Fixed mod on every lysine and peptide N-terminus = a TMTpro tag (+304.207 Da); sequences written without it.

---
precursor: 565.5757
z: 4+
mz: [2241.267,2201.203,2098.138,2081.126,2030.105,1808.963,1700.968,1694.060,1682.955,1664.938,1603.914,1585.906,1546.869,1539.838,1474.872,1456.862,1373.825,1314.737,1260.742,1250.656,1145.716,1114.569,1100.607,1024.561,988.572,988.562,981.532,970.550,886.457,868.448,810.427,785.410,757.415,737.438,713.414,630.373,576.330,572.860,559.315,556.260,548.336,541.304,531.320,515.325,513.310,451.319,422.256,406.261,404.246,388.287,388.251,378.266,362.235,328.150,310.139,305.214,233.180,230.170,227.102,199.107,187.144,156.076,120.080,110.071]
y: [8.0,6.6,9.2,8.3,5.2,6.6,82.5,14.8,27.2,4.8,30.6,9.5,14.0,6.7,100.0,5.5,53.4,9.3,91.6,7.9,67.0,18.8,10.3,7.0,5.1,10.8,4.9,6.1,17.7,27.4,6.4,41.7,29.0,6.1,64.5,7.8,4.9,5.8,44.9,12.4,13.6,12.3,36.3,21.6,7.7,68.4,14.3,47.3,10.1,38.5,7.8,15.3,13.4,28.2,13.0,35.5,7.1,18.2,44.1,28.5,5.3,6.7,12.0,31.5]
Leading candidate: TH(+15.99)PETLDKFDK
Est. probability: 0.75
Peak identities: y7 = 1474.872, y5 = 1260.742, y9 = 1700.968, y1 = 451.319, y4 = 1145.716, y3 = 713.414, y6 = 1373.825, b1 = 406.261, b2 = 559.315, internal-PE = 227.102, b4 = 785.410, a2 = 531.320, cleaved tag = 305.214, imm(H) = 110.071, y8 = 1603.914, a4 = 757.415, internal-PE-CO = 199.107, internal-PET = 328.150, b5-H2O = 868.448, y9-H2O = 1682.955, b7 = 1114.569, b5 = 886.457, a1 = 378.266, b8 = 1546.869, y2-H2O = 548.336, internal-PET-H2O = 310.139, internal-PETLD = 556.260, b2-H2O = 541.304, imm(F) = 120.080, internal-PETLDK = 988.562, y8-H2O = 1585.906, b10 = 1808.963, internal-DKFD = 810.427, y7-H2O = 1456.862, b6-H2O = 981.532

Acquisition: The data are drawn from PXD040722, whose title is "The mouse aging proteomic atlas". Species sampled: Mus musculus. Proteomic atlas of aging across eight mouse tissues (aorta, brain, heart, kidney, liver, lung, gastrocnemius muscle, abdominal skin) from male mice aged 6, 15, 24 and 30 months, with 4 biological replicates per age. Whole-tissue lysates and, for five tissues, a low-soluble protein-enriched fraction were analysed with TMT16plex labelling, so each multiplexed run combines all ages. Experimental condition: strain: C57BL/6J; genotype: wild type; mixed in run: ages 6, 15, 24 and 30 months. Protease: trypsin. MS used: Orbitrap Fusion Lumos.